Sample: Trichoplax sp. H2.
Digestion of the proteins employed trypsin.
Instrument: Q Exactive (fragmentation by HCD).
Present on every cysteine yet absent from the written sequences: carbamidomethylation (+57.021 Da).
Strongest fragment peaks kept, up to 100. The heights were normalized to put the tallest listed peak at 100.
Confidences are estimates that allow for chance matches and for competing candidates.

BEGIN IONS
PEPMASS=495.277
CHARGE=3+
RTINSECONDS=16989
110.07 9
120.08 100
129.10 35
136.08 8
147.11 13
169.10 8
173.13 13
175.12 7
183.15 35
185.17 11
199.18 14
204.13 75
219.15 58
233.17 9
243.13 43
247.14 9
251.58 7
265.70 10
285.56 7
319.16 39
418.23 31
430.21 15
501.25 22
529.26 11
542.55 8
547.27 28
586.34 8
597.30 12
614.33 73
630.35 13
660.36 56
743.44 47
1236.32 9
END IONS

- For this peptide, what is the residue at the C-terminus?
  Lysine, symbol K.

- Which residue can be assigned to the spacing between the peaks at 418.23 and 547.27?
  Measured gap 129.04 versus residue mass 129.04: a match to glutamate (E).

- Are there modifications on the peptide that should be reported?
  Negative.

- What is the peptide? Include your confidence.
  APFGQLPILEVDGK
Assignment confidence: firm, 99%
Other contenders: none

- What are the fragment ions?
  147.11 (y1); 204.13 (y2); 319.16 (y3); 418.23 (y4); 547.27 (y5); 660.36 (y6); 169.10 (b2); 501.25 (b5); 614.33 (b6); 129.10 (y1-H2O); 529.26 (y5-H2O); 597.30 (b6-NH3); 243.13 (LE internal); 430.21 (PFGQ internal); 120.08 (immonium F)

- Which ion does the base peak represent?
  The ion observed at m/z 120.08 is immonium F. It represents the immonium ion of phenylalanine.